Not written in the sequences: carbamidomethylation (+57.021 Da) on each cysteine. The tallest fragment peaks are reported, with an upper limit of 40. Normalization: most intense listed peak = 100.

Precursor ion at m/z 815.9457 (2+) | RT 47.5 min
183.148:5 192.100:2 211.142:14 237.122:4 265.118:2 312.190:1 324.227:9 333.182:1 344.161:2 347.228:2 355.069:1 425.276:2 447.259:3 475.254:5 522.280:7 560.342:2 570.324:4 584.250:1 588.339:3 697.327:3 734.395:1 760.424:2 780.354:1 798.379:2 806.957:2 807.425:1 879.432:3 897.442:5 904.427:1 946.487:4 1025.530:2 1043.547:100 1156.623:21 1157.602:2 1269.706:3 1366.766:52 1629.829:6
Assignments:
* 347.228 = y3
* 760.424 = y6
* 946.487 = y8
* 1043.547 = y9
* 522.280 = y9++
* 1156.623 = y10
* 1269.706 = y11
* 1366.766 = y12
* 265.118 = b2
* 475.254 = b4
* 588.339 = b5
* 1025.530 = y9-H2O
* 344.161 = b3-H2O
* 570.324 = b5-H2O
* 237.122 = a2
* 447.259 = a4
* 560.342 = a5
* 807.425 = precursor-NH3++
* 183.148 = internal-PL-CO
* 211.142 = internal-PL
* 312.190 = internal-TPL
* 324.227 = internal-PLL
* 425.276 = internal-TPLL
* 697.327 = internal-PGEHYI
Leading candidate: YTPLLPGEHYITVK (prob. 0.99)
Modifications: none
Elemental formula: C78H119N17O21
Cleavages seen: 7 of 13
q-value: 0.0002
Observed mass: 1629.877 Da
Order not fixed by the main ion series: Y1-T2, G7-E8, H9-I11, T12-K14

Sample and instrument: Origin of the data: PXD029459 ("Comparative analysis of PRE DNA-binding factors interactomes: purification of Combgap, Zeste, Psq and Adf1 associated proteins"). The sample was taken from Drosophila melanogaster. Conditions of this sample: strain: S2 cells; material: nuclear extract; extract: immunoprecipitation eluate. Peptides were produced with trypsin as the protease. Mass spectrometer used: Orbitrap Fusion Lumos.